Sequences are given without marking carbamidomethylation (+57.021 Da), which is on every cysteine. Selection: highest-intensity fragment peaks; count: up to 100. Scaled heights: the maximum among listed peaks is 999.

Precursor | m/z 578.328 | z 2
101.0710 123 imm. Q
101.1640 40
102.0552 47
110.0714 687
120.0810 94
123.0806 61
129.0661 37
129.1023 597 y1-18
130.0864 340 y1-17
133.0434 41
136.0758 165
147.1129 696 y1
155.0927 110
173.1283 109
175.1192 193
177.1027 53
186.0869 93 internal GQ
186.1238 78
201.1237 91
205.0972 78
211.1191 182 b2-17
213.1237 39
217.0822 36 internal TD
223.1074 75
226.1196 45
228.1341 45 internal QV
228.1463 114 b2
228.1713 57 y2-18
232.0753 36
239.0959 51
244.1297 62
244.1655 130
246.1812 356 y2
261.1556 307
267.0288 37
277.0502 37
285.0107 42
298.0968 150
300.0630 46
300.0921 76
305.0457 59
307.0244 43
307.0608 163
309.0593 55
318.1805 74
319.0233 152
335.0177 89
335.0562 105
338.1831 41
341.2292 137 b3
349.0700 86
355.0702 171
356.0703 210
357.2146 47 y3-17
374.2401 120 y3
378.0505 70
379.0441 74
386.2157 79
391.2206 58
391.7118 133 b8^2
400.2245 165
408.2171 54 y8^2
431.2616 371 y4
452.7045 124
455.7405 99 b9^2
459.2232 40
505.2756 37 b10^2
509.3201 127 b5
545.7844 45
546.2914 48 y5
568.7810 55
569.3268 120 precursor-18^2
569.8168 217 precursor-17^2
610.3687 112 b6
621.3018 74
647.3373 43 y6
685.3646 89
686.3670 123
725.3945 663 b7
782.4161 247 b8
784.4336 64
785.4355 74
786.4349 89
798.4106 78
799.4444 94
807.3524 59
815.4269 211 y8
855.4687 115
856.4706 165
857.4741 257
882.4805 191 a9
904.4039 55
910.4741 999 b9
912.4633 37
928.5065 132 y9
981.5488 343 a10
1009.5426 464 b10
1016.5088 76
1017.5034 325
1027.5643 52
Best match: ARLPATDGQVK (99%)
Molecular formula: C49H86N16O16
Calculated mass: 1154.6408 Da
Intensity explained: 53%
Backbone bonds with an ion: 8 of 10
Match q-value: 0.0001
Order not shown by the fragments: A1-R2, P4-A5

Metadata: Digestion enzyme: trypsin. Tandem mass spectra were obtained on Orbitrap Exploris 480 by means of HCD fragmentation.